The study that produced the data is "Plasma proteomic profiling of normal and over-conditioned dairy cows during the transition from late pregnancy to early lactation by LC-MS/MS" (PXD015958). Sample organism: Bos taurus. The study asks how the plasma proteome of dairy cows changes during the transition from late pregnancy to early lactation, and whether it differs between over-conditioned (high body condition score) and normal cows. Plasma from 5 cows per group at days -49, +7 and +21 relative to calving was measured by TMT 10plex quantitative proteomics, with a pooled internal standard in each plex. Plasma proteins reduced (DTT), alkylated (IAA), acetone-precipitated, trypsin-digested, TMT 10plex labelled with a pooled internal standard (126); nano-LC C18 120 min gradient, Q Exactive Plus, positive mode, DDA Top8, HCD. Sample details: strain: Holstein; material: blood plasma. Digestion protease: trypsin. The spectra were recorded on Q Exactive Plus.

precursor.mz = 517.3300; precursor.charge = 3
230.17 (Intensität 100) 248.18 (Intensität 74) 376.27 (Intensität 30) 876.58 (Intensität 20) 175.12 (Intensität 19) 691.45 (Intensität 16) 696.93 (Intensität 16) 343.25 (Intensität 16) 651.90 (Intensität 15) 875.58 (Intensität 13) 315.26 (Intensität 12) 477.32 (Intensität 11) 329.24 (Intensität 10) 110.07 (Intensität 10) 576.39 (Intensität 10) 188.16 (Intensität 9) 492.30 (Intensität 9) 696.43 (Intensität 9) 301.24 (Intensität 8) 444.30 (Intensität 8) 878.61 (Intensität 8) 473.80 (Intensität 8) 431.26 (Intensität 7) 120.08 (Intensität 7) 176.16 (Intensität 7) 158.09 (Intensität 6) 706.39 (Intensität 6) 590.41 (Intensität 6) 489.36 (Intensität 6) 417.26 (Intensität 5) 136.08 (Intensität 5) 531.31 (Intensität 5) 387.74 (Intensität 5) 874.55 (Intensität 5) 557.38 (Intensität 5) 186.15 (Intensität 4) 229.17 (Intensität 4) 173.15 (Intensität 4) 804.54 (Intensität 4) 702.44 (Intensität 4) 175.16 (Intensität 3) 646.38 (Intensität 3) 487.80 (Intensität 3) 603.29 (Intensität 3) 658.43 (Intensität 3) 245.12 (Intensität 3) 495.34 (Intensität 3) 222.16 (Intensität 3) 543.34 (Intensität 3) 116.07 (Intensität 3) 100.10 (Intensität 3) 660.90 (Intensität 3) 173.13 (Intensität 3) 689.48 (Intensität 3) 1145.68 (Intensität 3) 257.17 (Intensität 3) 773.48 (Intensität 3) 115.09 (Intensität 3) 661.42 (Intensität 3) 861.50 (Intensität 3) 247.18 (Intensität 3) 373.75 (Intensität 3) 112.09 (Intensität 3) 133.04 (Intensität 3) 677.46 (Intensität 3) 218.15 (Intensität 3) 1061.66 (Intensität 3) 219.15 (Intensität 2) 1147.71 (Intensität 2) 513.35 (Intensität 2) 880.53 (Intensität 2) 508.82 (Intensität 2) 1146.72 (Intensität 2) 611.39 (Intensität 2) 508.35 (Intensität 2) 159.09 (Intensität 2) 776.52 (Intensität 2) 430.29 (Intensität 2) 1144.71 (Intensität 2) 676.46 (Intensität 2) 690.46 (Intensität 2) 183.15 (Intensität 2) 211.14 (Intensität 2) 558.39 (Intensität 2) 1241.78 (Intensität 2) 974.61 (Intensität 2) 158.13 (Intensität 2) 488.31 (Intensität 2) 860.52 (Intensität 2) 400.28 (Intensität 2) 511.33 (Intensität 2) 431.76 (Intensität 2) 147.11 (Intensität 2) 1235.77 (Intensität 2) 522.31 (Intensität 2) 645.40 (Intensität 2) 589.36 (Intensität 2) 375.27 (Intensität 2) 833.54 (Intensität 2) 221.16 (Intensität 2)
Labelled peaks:
376.27: y1
489.36: y2
689.48: y4
373.75: y5++
430.29: y6++
611.39: y9++
329.24: b1
861.50: b6
301.24: a1
511.33: prec-H2O+++
120.08: imm. F
230.17: cleaved tag
First choice: (tmt)-VFSQLGSLLK(tmt)
Reliability: 0.75
Other candidates: (tmt)-VFSQLGLSLK(tmt) [0.10]
The order of two neighbouring residues is in doubt.
Precursor neutral mass: 1548.968 Da